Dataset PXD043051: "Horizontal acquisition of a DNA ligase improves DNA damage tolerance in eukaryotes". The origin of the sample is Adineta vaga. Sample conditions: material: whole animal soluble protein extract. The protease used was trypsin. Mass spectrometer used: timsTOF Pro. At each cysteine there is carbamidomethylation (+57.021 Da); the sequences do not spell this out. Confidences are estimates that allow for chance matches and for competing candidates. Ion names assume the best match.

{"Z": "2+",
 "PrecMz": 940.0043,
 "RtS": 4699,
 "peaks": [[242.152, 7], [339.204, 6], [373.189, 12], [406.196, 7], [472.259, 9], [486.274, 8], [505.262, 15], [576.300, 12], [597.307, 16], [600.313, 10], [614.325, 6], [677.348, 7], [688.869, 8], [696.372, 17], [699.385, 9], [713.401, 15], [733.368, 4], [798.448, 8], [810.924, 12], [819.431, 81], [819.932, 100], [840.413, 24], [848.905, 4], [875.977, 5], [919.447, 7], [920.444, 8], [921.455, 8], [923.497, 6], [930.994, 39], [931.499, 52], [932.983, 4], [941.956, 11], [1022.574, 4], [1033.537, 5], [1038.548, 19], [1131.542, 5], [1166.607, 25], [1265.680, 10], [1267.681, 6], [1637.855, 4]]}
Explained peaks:
406.196,y4
505.262,y5
576.300,y6
677.348,y7
840.413,y8
1038.548,y10
1166.607,y11
1265.680,y12
1637.855,y15
819.431,y15 2+
875.977,y16 2+
242.152,b2
339.204,b3
486.274,b4
614.325,b5
713.401,b6
810.924,y15-NH3 2+
597.307,b5-NH3
696.372,b6-NH3
923.497,b8-NH3
1022.574,b9-NH3
930.994,precursor-H2O 2+
931.499,precursor-NH3 2+
373.189,internal PFQ
472.259,internal PFQV
600.313,internal PFQVQ
699.385,internal PFQVQV
819.932,y15 2+ M+1
First choice: QLPFQVQVVYTAVDGSK
Reliability: near certain
Other possibilities: none
Modified residues: none | Error: +2.8 ppm | Explained intensity: 87% | Bond coverage: 12 of 16 | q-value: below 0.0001 | Residues whose order the peaks leave open: D14-K17